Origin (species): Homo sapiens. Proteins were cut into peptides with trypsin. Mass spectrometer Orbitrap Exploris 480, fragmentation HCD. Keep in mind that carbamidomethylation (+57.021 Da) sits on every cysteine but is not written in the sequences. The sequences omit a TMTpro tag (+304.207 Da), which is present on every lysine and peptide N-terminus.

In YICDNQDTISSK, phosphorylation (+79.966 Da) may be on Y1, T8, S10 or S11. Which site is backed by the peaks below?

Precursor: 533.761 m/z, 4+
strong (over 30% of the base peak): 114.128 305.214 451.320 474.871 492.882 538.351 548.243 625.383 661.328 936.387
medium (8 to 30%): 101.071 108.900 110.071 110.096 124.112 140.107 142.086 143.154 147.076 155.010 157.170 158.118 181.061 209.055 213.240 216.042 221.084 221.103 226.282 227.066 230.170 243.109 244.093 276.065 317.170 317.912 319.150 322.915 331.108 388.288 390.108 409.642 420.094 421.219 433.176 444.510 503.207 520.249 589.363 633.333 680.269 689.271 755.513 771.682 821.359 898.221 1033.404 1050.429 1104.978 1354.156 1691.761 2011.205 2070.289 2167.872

There is a fit between b1 at 548.243, b2 at 661.328 and b4 at 936.387 and Y1, and none between b1 at 548.243, b2 at 661.328 and b4 at 936.387 and T8. The assignment to Y1 agrees with b1 at 548.243, y3 at 625.383 and b2 at 661.328, while the assignment to S10 does not. What is seen for b1 at 548.243, y3 at 625.383 and b2 at 661.328 fits Y1 and does not fit S11. The modified site is Y1, giving Y(+79.97)ICDNQDTISSK.

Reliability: 0.99
Peaks accounted for: b1 = 548.243, y1 = 451.320, y3 = 625.383, b2 = 661.328, y2 = 538.351, intact tag = 305.214, b4 = 936.387, a2 = 633.333, b3 = 821.359, b5 = 1050.429, immonium Y(ph) = 216.042, immonium Q = 101.071, a1 = 520.249, internal CDN = 390.108, b5-NH3 = 1033.404